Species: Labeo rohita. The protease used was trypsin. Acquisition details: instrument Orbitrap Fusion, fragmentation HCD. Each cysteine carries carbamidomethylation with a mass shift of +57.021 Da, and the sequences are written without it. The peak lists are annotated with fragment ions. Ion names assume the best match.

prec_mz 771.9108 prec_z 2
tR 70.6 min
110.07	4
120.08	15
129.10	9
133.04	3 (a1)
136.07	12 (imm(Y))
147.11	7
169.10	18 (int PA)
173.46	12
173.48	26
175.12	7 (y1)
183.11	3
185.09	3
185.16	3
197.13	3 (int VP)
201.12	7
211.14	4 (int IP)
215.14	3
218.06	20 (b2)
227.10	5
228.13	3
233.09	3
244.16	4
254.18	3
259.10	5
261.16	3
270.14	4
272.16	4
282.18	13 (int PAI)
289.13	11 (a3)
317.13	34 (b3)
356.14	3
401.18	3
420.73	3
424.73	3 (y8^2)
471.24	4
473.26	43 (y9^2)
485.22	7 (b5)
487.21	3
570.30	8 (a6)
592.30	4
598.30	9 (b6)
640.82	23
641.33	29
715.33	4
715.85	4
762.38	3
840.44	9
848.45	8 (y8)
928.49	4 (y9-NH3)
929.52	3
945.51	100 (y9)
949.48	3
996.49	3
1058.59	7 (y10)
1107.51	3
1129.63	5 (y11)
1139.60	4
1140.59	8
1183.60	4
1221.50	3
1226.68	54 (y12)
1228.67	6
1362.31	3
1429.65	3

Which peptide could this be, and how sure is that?
  CGVPAIPPVVSGYAR (confidence 99%)

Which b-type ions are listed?
b2, b3, b5 and b6.